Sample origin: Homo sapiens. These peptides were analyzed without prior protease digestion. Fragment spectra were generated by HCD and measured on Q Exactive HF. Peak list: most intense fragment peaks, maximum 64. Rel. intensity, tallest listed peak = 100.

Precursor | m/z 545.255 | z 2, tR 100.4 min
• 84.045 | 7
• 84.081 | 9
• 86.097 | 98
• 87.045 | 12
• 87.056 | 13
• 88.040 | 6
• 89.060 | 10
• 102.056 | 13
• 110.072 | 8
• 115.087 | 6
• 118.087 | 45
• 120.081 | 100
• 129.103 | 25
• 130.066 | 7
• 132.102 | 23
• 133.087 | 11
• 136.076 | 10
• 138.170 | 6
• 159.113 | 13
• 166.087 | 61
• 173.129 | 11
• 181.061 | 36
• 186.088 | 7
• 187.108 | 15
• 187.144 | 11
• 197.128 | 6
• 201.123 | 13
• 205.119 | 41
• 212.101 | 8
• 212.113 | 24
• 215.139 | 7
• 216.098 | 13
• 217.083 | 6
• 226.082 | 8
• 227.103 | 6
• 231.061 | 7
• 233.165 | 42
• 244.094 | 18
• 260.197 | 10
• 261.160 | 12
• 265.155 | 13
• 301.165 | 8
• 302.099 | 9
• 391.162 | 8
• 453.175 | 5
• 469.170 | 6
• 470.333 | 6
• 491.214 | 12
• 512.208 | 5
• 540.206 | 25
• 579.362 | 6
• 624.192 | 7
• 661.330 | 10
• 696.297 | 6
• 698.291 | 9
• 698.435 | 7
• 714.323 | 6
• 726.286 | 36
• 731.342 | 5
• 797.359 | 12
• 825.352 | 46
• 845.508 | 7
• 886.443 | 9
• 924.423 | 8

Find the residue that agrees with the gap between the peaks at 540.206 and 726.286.
The interval measures 186.080 and matches tryptophan (W), residue mass 186.079.

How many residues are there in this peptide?
Residues: 9.

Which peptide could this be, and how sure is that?
SEDHAWVVF
Confidence in the match: 99%

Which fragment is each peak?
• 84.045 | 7 E-H2O immonium
• 84.081 | 9 ?
• 86.097 | 98 ?
• 87.045 | 12 ?
• 87.056 | 13 ?
• 88.040 | 6 D immonium
• 89.060 | 10 ?
• 102.056 | 13 E immonium
• 110.072 | 8 H immonium
• 115.087 | 6 ?
• 118.087 | 45 ?
• 120.081 | 100 F immonium
• 129.103 | 25 ?
• 130.066 | 7 ?
• 132.102 | 23 ?
• 133.087 | 11 ?
• 136.076 | 10 ?
• 138.170 | 6 ?
• 159.113 | 13 ?
• 166.087 | 61 y1
• 173.129 | 11 ?
• 181.061 | 36 ?
• 186.088 | 7 ?
• 187.108 | 15 ?
• 187.144 | 11 ?
• 197.128 | 6 ?
• 201.123 | 13 ?
• 205.119 | 41 ?
• 212.101 | 8 ?
• 212.113 | 24 ?
• 215.139 | 7 ?
• 216.098 | 13 ?
• 217.083 | 6 b2
• 226.082 | 8 b4-H2O++
• 227.103 | 6 ?
• 231.061 | 7 ?
• 233.165 | 42 ?
• 244.094 | 18 ?
• 260.197 | 10 ?
• 261.160 | 12 ?
• 265.155 | 13 y2
• 301.165 | 8 ?
• 302.099 | 9 ?
• 391.162 | 8 ?
• 453.175 | 5 internal EDHA
• 469.170 | 6 b4
• 470.333 | 6 ?
• 491.214 | 12 ?
• 512.208 | 5 a5
• 540.206 | 25 b5
• 579.362 | 6 ?
• 624.192 | 7 ?
• 661.330 | 10 ?
• 696.297 | 6 ?
• 698.291 | 9 a6
• 698.435 | 7 ?
• 714.323 | 6 ?
• 726.286 | 36 b6
• 731.342 | 5 ?
• 797.359 | 12 a7
• 825.352 | 46 b7
• 845.508 | 7 ?
• 886.443 | 9 ?
• 924.423 | 8 b8

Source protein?
Menin (MEN1, O00255), residues 178 to 186.

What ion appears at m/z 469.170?
m/z 469.170 is identified as b4, representing the first 4 residues (SEDH), charge 1+.